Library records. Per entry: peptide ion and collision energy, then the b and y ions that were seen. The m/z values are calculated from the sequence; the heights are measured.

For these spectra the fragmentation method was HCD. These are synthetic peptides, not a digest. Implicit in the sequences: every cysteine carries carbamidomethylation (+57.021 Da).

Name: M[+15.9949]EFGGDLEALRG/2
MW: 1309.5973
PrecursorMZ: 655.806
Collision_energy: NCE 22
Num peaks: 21
232.140 13 y2
277.085 63 b2
345.224 8 y3
416.262 21 y4
424.154 51 b3
481.175 8 b4
517.767 10 y10²⁺
538.197 4 b5
545.304 20 y5
618.290 19 b11²⁺
653.224 10 b6
658.388 19 y6
766.308 6 b7
773.415 11 y7
830.437 23 y8
887.458 95 y9
895.350 7 b8
966.387 5 b9
1034.526 100 y10
1079.471 6 b10
1163.569 7 y11

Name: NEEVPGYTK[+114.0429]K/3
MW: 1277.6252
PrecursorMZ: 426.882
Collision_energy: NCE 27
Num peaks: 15
147.113 5 y1
244.093 23 b2
245.653 2 y3²⁺
327.184 4 y4²⁺
373.135 31 b3
389.251 11 y2
404.222 100 y6²⁺
453.756 9 y7²⁺
472.204 21 b4
490.298 29 y3
582.798 4 y9²⁺
626.278 4 b6
653.362 14 y4
710.383 26 y5
807.436 26 y6

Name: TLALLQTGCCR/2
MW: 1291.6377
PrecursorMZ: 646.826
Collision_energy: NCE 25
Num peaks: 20
175.119 3 y1
215.139 45 b2
286.176 76 b3
335.150 5 y2
391.158 4 y6²⁺
399.260 48 b4
447.700 9 y7²⁺
495.180 7 y3
504.242 8 y8²⁺
512.344 19 b5
539.760 21 y9²⁺
552.202 43 y4
596.302 2 y10²⁺
640.403 8 b6
653.249 66 y5
741.451 6 b7
781.308 100 y6
894.392 76 y7
1007.476 29 y8
1078.513 41 y9

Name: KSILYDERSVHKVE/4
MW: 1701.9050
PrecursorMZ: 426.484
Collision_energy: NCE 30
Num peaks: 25
148.060 41 y1
216.134 7 b2
247.129 18 y2
256.645 14 y4²⁺
285.500 5 y7³⁺
328.514 100 y8³⁺
329.218 37 b3
335.850 3 b8³⁺
349.695 2 y6²⁺
366.856 5 y9³⁺
375.224 38 y3
421.211 9 y10³⁺
427.746 15 y7²⁺
442.302 31 b4
458.905 10 y11³⁺
492.267 41 y8²⁺
512.283 20 y4
546.788 2 b9²⁺
549.781 72 y9²⁺
596.322 2 b10²⁺
631.312 85 y10²⁺
664.852 7 b11²⁺
687.854 79 y11²⁺
720.393 11 b6
1098.554 2 y9

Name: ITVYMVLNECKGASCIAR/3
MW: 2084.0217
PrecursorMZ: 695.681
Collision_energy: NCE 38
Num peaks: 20
175.119 100 y1
215.139 42 b2
511.747 15 y9²⁺
519.271 12 y4
606.303 27 y5
633.290 25 y11²⁺
677.340 33 y6
689.832 23 y12²⁺
734.361 98 y7
739.366 15 y13²⁺
804.886 15 y14²⁺
820.464 8 b7
862.456 40 y8
886.418 12 y15²⁺
935.952 8 y16²⁺
1022.487 33 y9
1151.530 40 y10
1265.573 60 y11
1378.657 44 y12
1477.725 17 y13

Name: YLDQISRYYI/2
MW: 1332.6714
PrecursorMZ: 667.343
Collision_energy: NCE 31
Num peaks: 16
132.102 7 y1
277.155 28 b2
295.165 10 y2
392.182 12 b3
438.732 5 b7²⁺
520.240 7 b4
614.330 8 y4
633.324 2 b5
701.362 57 y5
814.446 38 y6
876.457 17 b7
942.504 38 y7
1039.521 22 b8
1057.531 100 y8
1170.615 14 y9
1202.584 5 b9

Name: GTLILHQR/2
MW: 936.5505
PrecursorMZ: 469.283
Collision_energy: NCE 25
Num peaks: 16
159.076 8 b2
175.119 8 y1
272.160 30 b3
277.164 8 y4²⁺
303.178 17 y2
333.706 31 y5²⁺
385.245 22 b4
390.248 50 y6²⁺
440.236 63 y3
440.772 8 y7²⁺
498.329 4 b5
553.320 100 y4
635.388 6 b6
666.405 55 y5
763.446 3 b7
779.489 20 y6

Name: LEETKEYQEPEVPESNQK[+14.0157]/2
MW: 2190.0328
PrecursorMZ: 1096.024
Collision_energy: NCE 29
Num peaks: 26
161.128 2 y1
243.134 6 b2
289.187 2 y2
372.177 3 b3
403.230 2 y3
473.224 7 b4
490.262 14 y4
601.319 8 b5
716.357 80 y6
730.362 20 b6
731.346 2 y12²⁺
815.426 13 y7
859.915 10 y14²⁺
893.425 19 b7
910.439 16 y15²⁺
944.468 2 y8
974.960 10 y16²⁺
1021.484 16 b8
1041.521 100 y9
1150.526 36 b9
1170.564 25 y10
1298.622 12 y11
1461.686 22 y12
1475.690 20 b12
1590.728 12 y13
1701.785 2 b14